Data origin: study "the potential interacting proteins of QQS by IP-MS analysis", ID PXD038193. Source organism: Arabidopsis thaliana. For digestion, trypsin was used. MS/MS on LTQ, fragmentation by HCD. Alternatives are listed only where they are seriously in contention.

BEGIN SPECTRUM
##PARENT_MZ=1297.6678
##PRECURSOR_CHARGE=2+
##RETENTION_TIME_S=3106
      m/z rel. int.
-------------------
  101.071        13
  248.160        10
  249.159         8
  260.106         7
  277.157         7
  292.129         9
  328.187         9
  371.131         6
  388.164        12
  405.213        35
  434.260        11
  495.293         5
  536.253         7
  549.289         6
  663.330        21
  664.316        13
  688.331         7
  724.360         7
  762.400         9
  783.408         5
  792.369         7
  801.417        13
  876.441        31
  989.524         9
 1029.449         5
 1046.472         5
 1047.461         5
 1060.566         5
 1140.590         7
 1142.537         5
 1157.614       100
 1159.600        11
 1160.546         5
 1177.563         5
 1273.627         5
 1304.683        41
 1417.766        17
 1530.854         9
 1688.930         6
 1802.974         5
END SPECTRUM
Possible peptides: {"LYQMQQNGTLLFPAINVNDSVTK": 0.99}
Chemical formula: C115H184N30O36S | Monoisotopic mass: 2593.3210 Da | Mass error: +0.0 ppm | Bond coverage: 18 of 22
Annotated peaks: 1157.61 y11; 1304.68 y12; 405.21 b3; 876.44 y8; 663.33 y6; 1417.77 y13; 664.32 b5; 101.07 imm(Q); 388.16 internal QMQ; 1159.60 y21^2; 434.26 y4; 248.16 y2; 762.40 y7; 989.52 y9; 292.13 internal YQ; 1530.85 y14; 249.16 a2; 536.25 b4; 277.16 b2; 792.37 b6; 1140.59 y11-17; 260.11 internal QM; 1688.93 y16; 549.29 y5; 1047.46 b9-17; 1160.55 b10-17; 1046.47 b9-18; 1177.56 b10; 1802.97 y17; 495.29 internal PAINV; 1273.63 b11-17; 1060.57 y10